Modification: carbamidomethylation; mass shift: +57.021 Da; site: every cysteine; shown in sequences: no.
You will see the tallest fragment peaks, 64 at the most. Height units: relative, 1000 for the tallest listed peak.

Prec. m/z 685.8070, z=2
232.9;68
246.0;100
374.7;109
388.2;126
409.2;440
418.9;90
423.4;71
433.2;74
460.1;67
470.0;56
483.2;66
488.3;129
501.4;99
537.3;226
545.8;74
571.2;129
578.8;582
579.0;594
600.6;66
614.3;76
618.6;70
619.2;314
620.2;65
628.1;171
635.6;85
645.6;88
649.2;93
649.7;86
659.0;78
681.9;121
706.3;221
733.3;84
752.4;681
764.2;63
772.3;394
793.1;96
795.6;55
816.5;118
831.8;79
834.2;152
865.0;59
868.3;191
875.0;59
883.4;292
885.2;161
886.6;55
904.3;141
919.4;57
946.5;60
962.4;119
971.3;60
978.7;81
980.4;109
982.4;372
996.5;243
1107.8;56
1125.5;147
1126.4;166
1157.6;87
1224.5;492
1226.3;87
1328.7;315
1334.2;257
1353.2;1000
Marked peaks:
ion	m/z
y(6)	752.4
y(9)^2	579.0
b(10)	1224.5
y(3)	409.2
b(5)	619.2
y(7)	883.4
y(8)	996.5
y(4)	537.3
b(6)	706.3
b(9)	1125.5
b(4)	488.3
b(8)	962.4
y(7)-18^2	433.2
a(4)	460.1
b(5) 13C	620.2
Best hit: DVCLMSQQYVK (very strong)
Modified residues: only the fixed ones
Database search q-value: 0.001
Taxon: Desulfobacula toluolica
Order not fixed by the main ion series: D1-V2

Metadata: The sample material stems from Desulfobacula toluolica Tol2. The study compares proteomes of the sulfate-reducing bacterium Desulfobacula toluolica Tol2 grown on different organic substrates, as part of a comparative proteogenomic analysis of six Desulfobacteraceae members. Soluble proteins were analysed by gel-free shotgun proteomics for each substrate condition. Conditions of this sample: strain: Tol2; material: cells. Enzyme used for proteolysis: trypsin. Acquisition was done on Bruker Daltonics amaZon series. Expect fragment mass errors of up to 0.5 m/z.